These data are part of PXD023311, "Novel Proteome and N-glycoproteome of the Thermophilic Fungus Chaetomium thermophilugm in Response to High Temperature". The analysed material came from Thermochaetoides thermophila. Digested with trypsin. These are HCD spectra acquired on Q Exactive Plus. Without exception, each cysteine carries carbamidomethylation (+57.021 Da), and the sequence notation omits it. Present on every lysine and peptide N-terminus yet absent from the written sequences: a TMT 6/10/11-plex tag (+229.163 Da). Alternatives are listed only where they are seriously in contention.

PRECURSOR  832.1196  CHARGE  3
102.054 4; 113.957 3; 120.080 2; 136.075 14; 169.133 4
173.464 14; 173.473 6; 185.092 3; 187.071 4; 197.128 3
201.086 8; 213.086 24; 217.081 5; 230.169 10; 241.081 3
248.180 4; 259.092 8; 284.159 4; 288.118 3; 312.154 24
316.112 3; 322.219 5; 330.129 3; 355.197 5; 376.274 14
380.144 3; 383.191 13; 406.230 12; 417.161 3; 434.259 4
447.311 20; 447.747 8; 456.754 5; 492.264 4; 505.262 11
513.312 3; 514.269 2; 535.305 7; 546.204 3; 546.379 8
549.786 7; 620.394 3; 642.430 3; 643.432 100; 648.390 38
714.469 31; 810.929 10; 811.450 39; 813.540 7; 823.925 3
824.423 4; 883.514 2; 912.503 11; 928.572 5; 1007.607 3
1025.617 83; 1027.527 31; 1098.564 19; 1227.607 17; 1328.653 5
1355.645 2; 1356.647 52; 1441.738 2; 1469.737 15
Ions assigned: 376.27: y1; 447.31: y2; 546.38: y3; 643.43: y4; 322.22: y4²⁺; 714.47: y5; 813.54: y6; 928.57: y7; 1025.62: y8; 513.31: y8²⁺; 434.26: b2; 535.31: b3; 648.39: b4; 811.45: b5; 912.50: b6; 1027.53: b7; 1098.56: b8; 1227.61: b9; 1356.65: b10; 1469.74: b11; 1007.61: y8-H2O; 620.39: a4; 1328.65: a10; 1441.74: a11; 169.13: internal-PV-CO; 185.09: internal-PD-CO; 187.07: internal-DA; 197.13: internal-PV; 201.09: internal-AE; 213.09: internal-PD; 217.08: internal-TD; 241.08: internal-EE-H2O; 259.09: internal-EE; 288.12: internal-TDA; 312.15: internal-PDV; 316.11: internal-DAE; 330.13: internal-AEE; 380.14: internal-YTD; 383.19: internal-PDVA; 417.16: internal-TDAE; 102.05: imm E; 120.08: imm F; 136.08: imm Y; 230.17: intact tag
Match: GFTLYTDAEEIPDVAPVAK
Certainty: 99%
Modifications: only the fixed ones | Molecular formula: C109[13C]8H182N22[15N]2O35 | Bond coverage: 17 of 18 | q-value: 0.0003 | Protein's organism: Chaetomium thermophilum | Observed mass: 2493.337 Da